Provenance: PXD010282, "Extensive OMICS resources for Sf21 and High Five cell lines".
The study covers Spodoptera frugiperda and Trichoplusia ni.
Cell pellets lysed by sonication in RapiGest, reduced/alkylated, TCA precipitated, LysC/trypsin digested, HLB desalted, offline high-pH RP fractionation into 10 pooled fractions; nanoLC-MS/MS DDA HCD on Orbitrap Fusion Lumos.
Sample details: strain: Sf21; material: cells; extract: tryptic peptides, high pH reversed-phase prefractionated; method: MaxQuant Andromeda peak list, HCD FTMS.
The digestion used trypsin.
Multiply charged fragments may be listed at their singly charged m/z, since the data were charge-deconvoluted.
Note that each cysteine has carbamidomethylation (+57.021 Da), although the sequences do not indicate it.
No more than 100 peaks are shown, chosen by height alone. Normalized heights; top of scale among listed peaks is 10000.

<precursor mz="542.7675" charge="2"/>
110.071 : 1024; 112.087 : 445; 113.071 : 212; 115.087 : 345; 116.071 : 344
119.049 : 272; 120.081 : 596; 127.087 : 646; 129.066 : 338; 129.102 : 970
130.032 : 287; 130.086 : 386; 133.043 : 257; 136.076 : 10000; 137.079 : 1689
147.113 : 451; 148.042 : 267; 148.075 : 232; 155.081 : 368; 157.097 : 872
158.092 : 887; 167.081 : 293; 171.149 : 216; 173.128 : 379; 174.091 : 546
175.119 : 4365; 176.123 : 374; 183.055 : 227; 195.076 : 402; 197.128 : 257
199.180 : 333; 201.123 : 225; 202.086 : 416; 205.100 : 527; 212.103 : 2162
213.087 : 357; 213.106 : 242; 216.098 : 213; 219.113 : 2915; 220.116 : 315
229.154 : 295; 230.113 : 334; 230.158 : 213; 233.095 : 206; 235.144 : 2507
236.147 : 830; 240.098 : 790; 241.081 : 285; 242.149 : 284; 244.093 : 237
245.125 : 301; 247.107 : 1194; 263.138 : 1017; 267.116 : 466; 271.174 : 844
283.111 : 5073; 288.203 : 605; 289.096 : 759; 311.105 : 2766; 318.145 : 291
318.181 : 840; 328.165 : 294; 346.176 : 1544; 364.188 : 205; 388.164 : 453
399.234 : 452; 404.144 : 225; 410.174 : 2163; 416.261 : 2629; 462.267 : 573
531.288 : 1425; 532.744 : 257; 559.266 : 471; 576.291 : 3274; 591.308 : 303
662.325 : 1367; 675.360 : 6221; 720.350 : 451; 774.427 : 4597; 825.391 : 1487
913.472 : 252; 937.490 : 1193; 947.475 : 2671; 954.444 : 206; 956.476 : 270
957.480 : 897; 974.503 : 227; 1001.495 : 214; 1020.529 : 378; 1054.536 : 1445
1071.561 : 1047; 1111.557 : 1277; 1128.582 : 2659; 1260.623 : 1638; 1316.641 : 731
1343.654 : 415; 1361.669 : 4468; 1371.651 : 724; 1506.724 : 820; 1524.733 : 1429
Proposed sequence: M[Oxidation]YVVCGAIR
Confidence in the match: confident, 99%
Also possible: -
Theoretical neutral mass: 1083.5205 Da | Error: -0.1 ppm | Matched intensity: 53% | Bond coverage: 7 of 8 | Order taken from the database: G6-A7
Peak annotations:
imm(R-NH3)	112.087
GA internal	129.066
imm(C(cam))	133.043
imm(Y)	136.076
imm(Y) isotope	137.079
y1-NH3	158.092
y1	175.119
y1 isotope	176.123
YV-CO internal	235.144
YV-CO internal isotope	236.147
GAI internal	242.149
b2-CH4SO	247.107
YV internal	263.138
y2-NH3	271.174
a2	283.111
y2	288.203
CGA internal	289.096
b2	311.105
b3-CH4SO	346.176
VCGA internal	388.164
y4-NH3	399.234
b3	410.174
y4	416.261
y5-NH3	559.266
y5	576.291
y6	675.360
y7	774.427
y8	937.490